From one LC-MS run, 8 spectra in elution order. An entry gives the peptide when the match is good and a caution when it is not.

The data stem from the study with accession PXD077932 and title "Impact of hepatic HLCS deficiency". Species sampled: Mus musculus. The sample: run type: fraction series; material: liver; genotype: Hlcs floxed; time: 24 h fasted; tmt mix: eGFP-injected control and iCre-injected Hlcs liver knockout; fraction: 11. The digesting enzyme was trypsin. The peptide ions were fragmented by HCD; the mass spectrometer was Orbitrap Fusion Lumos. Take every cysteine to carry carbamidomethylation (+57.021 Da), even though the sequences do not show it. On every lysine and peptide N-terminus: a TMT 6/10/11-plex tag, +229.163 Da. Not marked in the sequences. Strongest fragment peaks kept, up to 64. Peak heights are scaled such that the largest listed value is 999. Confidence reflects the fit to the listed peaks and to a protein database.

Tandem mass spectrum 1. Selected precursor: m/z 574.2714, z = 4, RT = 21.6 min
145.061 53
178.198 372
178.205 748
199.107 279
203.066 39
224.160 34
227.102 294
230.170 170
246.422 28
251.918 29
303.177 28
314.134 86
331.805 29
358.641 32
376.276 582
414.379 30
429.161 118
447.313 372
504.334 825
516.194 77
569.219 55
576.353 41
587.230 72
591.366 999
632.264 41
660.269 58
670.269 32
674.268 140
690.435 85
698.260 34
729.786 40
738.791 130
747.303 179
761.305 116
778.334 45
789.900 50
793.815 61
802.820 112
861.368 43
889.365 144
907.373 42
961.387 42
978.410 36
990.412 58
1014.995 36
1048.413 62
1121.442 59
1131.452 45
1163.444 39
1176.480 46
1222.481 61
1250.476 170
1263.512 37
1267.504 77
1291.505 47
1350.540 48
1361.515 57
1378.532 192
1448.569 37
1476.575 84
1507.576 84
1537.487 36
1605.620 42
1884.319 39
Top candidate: none found
Observed mass: 2293.056 Da

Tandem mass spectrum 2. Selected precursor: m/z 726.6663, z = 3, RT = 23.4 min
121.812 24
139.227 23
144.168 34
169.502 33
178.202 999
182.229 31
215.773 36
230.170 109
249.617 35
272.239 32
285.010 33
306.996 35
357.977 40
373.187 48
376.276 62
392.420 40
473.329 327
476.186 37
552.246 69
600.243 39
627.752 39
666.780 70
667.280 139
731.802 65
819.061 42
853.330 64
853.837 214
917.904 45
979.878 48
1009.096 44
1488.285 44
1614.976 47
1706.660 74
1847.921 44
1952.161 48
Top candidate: DERDGGEDNDEEDPK
Match confidence: strong
Runners-up: none
PTMs: only the fixed ones | Protein's organism: Mus musculus | Observed mass: 2176.977 Da
Peak labels:
  376.276 y1
  473.329 y2
  373.187 b4(2+)
  552.246 b8(2+)
  666.780 b10(2+)
  853.330 b13(2+)
  230.170 cleaved tag

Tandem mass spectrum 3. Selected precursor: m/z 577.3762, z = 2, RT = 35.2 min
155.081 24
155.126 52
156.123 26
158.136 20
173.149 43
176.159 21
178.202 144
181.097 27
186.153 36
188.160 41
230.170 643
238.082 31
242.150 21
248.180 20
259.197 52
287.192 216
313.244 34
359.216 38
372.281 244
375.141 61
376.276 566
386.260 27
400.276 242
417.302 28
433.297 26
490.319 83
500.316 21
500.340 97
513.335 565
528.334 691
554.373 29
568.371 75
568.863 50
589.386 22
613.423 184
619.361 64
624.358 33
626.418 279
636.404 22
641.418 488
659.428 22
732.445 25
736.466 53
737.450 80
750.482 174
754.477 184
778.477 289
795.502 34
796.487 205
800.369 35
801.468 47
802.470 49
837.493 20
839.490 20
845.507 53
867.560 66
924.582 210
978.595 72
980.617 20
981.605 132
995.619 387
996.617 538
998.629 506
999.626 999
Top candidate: no reliable match
Observed mass: 1152.738 Da

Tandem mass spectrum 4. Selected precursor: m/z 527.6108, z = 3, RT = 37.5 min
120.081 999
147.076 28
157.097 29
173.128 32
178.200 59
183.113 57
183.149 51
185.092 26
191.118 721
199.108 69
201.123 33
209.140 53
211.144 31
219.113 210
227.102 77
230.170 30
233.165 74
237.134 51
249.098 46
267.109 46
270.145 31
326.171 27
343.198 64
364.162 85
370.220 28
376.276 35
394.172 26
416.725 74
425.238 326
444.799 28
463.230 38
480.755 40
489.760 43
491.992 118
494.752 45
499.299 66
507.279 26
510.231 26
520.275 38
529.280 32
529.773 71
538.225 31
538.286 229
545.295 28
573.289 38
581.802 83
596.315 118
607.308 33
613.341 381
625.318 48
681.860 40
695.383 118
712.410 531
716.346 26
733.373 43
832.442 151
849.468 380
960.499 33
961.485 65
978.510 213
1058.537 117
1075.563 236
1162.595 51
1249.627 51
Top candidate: unknown
Observed mass: 1579.811 Da

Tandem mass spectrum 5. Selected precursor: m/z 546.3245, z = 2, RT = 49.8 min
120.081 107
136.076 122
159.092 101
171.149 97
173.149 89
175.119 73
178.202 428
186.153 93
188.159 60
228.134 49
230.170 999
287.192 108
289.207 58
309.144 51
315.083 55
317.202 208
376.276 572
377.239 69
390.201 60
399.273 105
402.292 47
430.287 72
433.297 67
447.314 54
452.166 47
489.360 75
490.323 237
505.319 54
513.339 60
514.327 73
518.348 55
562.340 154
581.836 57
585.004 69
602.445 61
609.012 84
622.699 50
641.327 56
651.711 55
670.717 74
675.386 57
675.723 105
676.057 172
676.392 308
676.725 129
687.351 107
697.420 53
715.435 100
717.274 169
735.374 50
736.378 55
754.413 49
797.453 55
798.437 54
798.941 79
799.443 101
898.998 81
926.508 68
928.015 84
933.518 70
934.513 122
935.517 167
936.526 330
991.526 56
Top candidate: unidentified
Observed mass: 1090.634 Da

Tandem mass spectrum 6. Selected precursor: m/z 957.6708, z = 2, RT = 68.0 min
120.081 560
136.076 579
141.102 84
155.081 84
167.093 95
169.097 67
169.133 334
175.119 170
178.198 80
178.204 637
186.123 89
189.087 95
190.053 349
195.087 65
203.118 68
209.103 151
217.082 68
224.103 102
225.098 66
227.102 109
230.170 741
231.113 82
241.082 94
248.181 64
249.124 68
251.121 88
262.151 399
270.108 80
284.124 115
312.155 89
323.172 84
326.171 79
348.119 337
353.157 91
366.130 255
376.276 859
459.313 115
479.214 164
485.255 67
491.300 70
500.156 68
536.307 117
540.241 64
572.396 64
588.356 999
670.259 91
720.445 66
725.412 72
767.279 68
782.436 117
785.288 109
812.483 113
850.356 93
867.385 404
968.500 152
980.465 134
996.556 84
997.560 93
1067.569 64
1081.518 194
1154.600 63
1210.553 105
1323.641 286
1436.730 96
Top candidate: unknown
Observed mass: 1913.327 Da

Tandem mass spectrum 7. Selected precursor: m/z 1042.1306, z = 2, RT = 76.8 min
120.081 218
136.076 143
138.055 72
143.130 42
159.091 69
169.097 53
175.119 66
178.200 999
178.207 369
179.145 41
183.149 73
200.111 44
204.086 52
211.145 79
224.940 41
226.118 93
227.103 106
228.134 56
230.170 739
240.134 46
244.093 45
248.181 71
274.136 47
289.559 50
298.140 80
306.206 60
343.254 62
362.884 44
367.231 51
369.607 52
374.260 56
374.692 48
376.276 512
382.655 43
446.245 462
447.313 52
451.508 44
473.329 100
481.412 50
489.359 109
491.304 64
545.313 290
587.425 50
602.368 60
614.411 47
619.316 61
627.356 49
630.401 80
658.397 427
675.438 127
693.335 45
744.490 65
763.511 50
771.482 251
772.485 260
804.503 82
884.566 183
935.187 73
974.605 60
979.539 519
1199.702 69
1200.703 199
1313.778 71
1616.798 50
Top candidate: TDVLILPEAVQWIK
Match confidence: strong
Runners-up: none
PTMs: only the fixed ones | Protein's organism: Mus musculus | Observed mass: 2082.247 Da
Peak labels:
  376.276 y1
  489.359 y2
  675.438 y3
  1199.702 y8
  446.245 b2
  545.313 b3
  658.397 b4
  771.482 b5
  884.566 b6
  630.401 a4
  298.140 internal PEA
  159.091 W immonium
  230.170 cleaved tag

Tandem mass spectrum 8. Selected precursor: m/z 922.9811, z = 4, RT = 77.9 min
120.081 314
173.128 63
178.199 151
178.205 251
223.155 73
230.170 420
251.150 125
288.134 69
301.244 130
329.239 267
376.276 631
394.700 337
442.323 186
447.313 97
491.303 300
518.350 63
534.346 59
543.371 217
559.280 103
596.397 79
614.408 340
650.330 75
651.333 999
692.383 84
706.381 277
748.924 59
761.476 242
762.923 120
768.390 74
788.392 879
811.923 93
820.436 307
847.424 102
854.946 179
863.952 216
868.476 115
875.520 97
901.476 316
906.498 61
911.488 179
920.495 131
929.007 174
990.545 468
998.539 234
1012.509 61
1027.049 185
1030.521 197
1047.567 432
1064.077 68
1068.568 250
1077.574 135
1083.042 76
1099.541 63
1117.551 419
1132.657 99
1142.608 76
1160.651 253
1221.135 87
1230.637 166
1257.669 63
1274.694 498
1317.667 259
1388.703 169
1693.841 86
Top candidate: VITAFNDGLNHLDSLKGTFASLSELHCDR
Match confidence: very strong
Runners-up: none
PTMs: only the fixed ones | Protein's organism: Mus musculus | Observed mass: 3687.895 Da
Peak labels:
  1083.042 y17(2+)
  329.239 b1
  442.323 b2
  543.371 b3
  614.408 b4
  761.476 b5
  875.520 b6
  990.545 b7
  1047.567 b8
  1160.651 b9
  1274.694 b10
  706.381 b11(2+)
  762.923 b12(2+)
  820.436 b13(2+)
  863.952 b14(2+)
  920.495 b15(2+)
  596.397 b4-H2O
  1257.669 b10-NH3
  811.923 b13-NH3(2+)
  854.946 b14-H2O(2+)
  911.488 b15-H2O(2+)
  301.244 a1
  1132.657 a9
  223.155 internal HL-CO
  251.150 internal HL
  120.081 F immonium
  230.170 cleaved tag